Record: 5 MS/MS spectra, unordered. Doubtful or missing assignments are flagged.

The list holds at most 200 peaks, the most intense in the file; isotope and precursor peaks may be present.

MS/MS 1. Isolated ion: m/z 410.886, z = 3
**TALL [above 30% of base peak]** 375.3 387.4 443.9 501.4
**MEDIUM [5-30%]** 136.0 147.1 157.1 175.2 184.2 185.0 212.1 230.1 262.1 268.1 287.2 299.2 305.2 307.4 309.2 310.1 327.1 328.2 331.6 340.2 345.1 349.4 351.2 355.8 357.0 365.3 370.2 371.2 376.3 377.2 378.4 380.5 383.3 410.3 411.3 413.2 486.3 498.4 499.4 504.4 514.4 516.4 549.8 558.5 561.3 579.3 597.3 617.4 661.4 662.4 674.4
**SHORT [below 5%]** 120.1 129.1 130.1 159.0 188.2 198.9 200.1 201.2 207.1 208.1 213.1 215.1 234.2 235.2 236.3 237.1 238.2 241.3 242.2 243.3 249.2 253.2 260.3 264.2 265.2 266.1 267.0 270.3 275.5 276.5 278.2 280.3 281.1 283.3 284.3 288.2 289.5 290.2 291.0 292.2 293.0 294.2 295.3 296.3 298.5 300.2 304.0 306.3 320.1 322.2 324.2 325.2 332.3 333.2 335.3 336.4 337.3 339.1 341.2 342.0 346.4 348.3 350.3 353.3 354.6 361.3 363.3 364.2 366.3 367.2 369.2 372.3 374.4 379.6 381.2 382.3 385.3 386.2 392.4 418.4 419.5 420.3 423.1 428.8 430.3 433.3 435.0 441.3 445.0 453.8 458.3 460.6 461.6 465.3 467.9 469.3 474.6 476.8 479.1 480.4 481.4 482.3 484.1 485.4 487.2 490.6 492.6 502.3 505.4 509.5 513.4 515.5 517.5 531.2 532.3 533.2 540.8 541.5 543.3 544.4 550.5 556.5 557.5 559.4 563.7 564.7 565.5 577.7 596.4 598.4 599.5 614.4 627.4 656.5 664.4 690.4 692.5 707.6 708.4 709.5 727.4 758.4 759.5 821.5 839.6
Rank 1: N[Deamidated]NDIRLELSR (0.60); or NN[Deamidated]DIRLELSR (0.40)
The site of the modification is ambiguous.
Fragment assignments (best match):
175.2	y(1) +R
262.1	y(2) +S
375.3	y(3) +L
504.4	y(4) +E
617.4	y(5) +L
309.2	y(5) 2+
387.4	y(6) 2+ +R
443.9	y(7) 2+ +I
501.4	y(8) 2+ +D
558.5	y(9) 2+ +N
230.1	b(2) +N[Deamidated]N
345.1	b(3) +D
486.3	y(4)-H2O
212.1	b(2)-H2O
327.1	b(3)-H2O
376.3	y(3) isotope
505.4	y(4) isotope

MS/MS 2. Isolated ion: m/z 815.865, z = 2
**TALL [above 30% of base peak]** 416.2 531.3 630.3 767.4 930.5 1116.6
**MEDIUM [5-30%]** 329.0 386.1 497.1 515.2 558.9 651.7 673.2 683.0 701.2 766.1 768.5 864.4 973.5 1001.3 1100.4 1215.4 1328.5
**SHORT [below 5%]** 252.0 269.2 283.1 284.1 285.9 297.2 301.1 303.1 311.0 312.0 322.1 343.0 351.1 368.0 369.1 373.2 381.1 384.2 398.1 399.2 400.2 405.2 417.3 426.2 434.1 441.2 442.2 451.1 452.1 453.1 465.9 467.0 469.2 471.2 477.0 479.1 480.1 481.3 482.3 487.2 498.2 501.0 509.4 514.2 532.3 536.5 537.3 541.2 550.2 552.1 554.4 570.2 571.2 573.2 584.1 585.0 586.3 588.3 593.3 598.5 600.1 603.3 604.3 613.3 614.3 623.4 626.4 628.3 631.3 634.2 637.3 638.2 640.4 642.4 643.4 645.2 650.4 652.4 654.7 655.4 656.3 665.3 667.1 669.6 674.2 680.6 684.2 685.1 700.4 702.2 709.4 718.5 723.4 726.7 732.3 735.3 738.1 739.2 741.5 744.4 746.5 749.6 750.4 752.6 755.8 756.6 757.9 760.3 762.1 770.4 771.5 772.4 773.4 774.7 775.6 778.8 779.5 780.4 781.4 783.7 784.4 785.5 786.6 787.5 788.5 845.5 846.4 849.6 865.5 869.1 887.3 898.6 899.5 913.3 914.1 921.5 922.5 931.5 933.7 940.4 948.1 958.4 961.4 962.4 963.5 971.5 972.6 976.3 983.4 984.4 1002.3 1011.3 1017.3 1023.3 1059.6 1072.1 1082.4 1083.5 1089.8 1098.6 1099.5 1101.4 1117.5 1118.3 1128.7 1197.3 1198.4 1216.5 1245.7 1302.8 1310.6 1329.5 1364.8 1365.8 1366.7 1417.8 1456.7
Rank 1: [Formyl]-ANDGEWYHVDIQR (0.90)
Bond coverage: 10 of 12
Fragment assignments:
303.1	y(2) +QR
416.2	y(3) +I
531.3	y(4) +D
630.3	y(5) +V
767.4	y(6) +H
384.2	y(6) 2+
930.5	y(7) +Y
1116.6	y(8) +W
558.9	y(8) 2+
1245.7	y(9) +E
651.7	y(10) 2+ +G
329.0	b(3) +[Formyl]-AND
386.1	b(4) +G
515.2	b(5) +E
701.2	b(6) +W
864.4	b(7) +Y
1001.3	b(8) +H
1100.4	b(9) +V
1215.4	b(10) +D
1328.5	b(11) +I
1456.7	b(12) +Q
750.4	y(6)-NH3
1099.5	y(8)-NH3
311.0	b(3)-H2O
368.0	b(4)-H2O
497.1	b(5)-H2O
1082.4	b(9)-H2O
301.1	a(3)
487.2	a(5)
673.2	a(6)
417.3	y(3) isotope
532.3	y(4) isotope
631.3	y(5) isotope
702.2	b(6) isotope
768.5	y(6) isotope
865.5	b(7) isotope
931.5	y(7) isotope
1002.3	b(8) isotope
1083.5	b(9)-H2O isotope
1101.4	b(9) isotope
1117.5	y(8) isotope
1216.5	b(10) isotope
1329.5	b(11) isotope

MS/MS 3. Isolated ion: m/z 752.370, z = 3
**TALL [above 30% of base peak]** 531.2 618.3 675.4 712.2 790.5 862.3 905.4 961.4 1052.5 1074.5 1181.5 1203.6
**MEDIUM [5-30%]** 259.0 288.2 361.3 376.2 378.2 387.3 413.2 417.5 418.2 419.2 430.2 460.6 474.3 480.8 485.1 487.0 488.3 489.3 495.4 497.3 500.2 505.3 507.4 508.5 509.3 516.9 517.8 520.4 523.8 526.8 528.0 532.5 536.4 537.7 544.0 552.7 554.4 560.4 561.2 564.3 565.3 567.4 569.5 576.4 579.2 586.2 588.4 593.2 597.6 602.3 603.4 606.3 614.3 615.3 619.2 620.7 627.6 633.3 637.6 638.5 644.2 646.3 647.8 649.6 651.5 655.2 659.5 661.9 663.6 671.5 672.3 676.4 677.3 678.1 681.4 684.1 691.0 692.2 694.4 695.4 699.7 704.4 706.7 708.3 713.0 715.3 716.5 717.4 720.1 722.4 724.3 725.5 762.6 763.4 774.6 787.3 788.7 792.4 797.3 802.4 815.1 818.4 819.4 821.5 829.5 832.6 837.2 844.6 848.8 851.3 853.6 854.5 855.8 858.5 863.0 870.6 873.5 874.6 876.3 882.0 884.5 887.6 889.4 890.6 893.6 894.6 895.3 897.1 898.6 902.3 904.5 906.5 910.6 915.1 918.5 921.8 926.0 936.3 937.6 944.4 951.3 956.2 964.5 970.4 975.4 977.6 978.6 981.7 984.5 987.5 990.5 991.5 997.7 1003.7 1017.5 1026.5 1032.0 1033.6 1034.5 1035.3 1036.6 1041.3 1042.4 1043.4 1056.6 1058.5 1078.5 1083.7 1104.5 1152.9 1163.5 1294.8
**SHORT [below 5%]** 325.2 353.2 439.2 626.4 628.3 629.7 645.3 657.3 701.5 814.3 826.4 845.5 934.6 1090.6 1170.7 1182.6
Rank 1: VSN[Deamidated]QRFEVIEFDDGSGSVLR (0.60); or VSNQ[Deamidated]RFEVIEFDDGSGSVLR (0.25)
The site of the modification is ambiguous.
Fragment assignments (best match):
288.2	y(2) +LR
387.3	y(3) +V
474.3	y(4) +S
531.2	y(5) +G
618.3	y(6) +S
675.4	y(7) +G
790.5	y(8) +D
905.4	y(9) +D
1052.5	y(10) +F
526.8	y(10) 2+
1181.5	y(11) +E
647.8	y(12) 2+ +I
977.6	y(17) 2+
1078.5	y(19) 2+ +SN[Deamidated]
430.2	b(4)
586.2	b(5) +R
862.3	b(7) +FE
961.4	b(8) +V
1074.5	b(9) +I
537.7	b(9) 2+
1203.6	b(10) +E
602.3	b(10) 2+
863.0	b(15) 2+
984.5	b(18) 2+ +GSV
1041.3	b(19) 2+ +L
926.0	b(17)-H2O 2+
975.4	b(18)-H2O 2+
1032.0	b(19)-H2O 2+
619.2	y(6) isotope
676.4	y(7) isotope
906.5	y(9) isotope
1182.6	y(11) isotope

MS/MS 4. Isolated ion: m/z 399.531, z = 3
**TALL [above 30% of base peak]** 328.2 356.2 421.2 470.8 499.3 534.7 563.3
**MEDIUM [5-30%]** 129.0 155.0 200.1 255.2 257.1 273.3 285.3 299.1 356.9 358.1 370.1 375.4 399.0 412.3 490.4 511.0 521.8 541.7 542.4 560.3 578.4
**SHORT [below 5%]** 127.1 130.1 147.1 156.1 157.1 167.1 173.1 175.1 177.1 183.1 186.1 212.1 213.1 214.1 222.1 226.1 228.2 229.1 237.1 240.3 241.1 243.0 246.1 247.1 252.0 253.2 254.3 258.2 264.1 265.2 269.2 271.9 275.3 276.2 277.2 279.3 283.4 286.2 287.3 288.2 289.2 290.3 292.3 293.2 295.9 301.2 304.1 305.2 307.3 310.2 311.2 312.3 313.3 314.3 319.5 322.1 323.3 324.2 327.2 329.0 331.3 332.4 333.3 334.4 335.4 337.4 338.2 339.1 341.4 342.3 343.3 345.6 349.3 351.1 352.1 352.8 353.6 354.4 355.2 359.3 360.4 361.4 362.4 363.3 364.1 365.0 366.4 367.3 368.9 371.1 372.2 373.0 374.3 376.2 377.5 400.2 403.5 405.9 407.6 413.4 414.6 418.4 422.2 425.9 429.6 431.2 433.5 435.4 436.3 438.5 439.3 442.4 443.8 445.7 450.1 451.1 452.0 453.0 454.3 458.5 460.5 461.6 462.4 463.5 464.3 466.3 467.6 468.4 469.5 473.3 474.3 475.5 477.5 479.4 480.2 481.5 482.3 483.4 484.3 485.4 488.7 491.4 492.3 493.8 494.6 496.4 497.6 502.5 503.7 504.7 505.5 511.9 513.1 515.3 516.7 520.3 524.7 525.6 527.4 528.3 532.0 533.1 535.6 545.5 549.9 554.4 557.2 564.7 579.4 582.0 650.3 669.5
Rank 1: AGAGVGS[Dehydrated]HSSTQR (0.55); or AGAGVGSHS[Dehydrated]STQR (0.15); or AGAGVGSHSST[Dehydrated]QR (0.10); or AGAGVGSHSS[Dehydrated]TQR (0.05)
The site of the modification is ambiguous.
Fragment assignments (best match):
175.1	y(1) +R
421.2	y(8) 2+
470.8	y(9) 2+ +V
499.3	y(10) 2+ +G
534.7	y(11) 2+ +A
356.9	y(11) 3+
563.3	y(12) 2+ +G
129.0	b(2) +AG
200.1	b(3) +A
257.1	b(4) +G
356.2	b(5) +V
412.3	y(8)-H2O 2+

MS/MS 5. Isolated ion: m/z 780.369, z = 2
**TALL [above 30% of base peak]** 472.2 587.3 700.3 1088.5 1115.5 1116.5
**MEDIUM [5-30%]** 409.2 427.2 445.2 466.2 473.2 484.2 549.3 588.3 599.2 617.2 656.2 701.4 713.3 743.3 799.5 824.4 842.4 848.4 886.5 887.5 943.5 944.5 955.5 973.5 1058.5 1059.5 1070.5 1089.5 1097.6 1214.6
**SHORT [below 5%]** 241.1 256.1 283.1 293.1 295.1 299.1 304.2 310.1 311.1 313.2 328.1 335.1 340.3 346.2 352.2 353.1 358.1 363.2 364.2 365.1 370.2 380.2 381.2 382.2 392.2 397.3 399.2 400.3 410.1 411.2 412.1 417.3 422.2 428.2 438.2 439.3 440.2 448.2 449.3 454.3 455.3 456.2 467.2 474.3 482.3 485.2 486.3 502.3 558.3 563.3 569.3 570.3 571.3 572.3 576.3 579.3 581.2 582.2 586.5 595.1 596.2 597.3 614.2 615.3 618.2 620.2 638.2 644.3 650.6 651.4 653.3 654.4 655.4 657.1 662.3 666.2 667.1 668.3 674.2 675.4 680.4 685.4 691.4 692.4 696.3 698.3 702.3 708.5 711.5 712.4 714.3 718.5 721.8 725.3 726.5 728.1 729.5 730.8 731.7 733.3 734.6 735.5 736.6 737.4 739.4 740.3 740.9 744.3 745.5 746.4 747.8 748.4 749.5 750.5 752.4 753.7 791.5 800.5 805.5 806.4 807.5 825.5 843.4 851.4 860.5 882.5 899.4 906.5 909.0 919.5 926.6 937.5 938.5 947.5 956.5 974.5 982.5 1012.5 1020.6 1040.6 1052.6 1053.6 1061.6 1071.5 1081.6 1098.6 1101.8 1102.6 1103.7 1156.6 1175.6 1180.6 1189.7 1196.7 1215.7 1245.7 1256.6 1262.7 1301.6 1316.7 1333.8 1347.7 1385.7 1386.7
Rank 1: SGGGSVGN[Deamidated]GSVLDPAER (0.99)
Bond coverage: 10 of 16
Fragment assignments:
472.2	y(4)
587.3	y(5) +D
700.3	y(6) +L
799.5	y(7) +V
886.5	y(8) +S
943.5	y(9) +G
1058.5	y(10) +N[Deamidated]
1115.5	y(11) +G
1214.6	y(12) +V
346.2	b(5)
445.2	b(6) +V
617.2	b(8) +GN[Deamidated]
674.2	b(9) +G
860.5	b(11) +SV
973.5	b(12) +L
1088.5	b(13) +D
1385.7	b(16) +PAE
454.3	y(4)-H2O
455.3	y(4)-NH3
1097.6	y(11)-H2O
328.1	b(5)-H2O
427.2	b(6)-H2O
484.2	b(7)-H2O
599.2	b(8)-H2O
656.2	b(9)-H2O
743.3	b(10)-H2O
842.4	b(11)-H2O
955.5	b(12)-H2O
1070.5	b(13)-H2O
417.3	a(6)
428.2	b(6)-H2O isotope
456.2	y(4)-NH3 isotope
473.2	y(4) isotope
485.2	b(7)-H2O isotope
588.3	y(5) isotope
618.2	b(8) isotope
657.1	b(9)-H2O isotope
701.4	y(6) isotope
800.5	y(7) isotope
887.5	y(8) isotope
944.5	y(9) isotope
974.5	b(12) isotope
1059.5	y(10) isotope
1089.5	b(13) isotope
1116.5	y(11) isotope
1215.7	y(12) isotope
1386.7	b(16) isotope

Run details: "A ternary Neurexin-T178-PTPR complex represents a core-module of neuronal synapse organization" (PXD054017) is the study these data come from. Species listed for the study: Mus musculus and Rattus norvegicus. Recorded for this sample: material: brain membrane fraction; treatment: affinity purification with anti-NRX1-3; method: Orbitrap Elite, CID top10. The peptides come from proteins digested with trypsin. Low-resolution MS/MS; allow 0.5 m/z on fragment masses.